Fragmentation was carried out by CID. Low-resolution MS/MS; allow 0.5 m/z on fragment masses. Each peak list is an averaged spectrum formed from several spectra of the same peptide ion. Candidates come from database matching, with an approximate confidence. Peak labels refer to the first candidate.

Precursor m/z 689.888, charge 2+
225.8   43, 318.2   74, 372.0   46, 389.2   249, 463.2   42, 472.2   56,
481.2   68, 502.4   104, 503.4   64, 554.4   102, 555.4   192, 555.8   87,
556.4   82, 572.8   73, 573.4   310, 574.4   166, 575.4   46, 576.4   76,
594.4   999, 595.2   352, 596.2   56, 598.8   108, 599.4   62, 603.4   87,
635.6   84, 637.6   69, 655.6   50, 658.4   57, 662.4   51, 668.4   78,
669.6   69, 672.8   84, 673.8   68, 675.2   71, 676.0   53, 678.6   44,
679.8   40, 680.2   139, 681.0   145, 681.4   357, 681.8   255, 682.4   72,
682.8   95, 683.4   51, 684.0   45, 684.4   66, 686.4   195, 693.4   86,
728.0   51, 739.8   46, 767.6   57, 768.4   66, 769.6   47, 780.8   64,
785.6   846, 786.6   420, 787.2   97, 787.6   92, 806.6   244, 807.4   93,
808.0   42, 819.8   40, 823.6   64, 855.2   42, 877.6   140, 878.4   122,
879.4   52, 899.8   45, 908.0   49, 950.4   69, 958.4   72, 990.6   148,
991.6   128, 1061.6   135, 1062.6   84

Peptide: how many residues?
The peptide has 14 residues.

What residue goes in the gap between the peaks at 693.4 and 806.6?
Gap 113.2: leucine or isoleucine (L/I), residue mass 113.1.

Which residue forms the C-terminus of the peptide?
Lysine (K)

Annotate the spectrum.
y3 +GNK: 318.2
y4 +A: 389.2
y5 +L: 502.4
y6 +A: 573.4
y7 +I: 686.4
y8 +V: 785.6
b5: 481.2
b6 +I: 594.4
b7 +V: 693.4
b8 +I: 806.6
b9 +A: 877.6
b10 +L: 990.6
b11 +A: 1061.6
y8-H2O: 767.6
b5-H2O: 463.2
b6-H2O: 576.4
y6-H2O or y11(2+): 555.4
prec-H2O(2+): 681.0
y8 M+1: 786.6
b8 M+1: 807.4
b11 M+1: 1062.6

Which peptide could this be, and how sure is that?
Q[-17.0265]ASPNIVIALAGNK
How sure: very high, 99%

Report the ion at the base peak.
The ion at m/z 594.4 is b6, corresponding to the first 6 residues (QASPNI), charge 1+.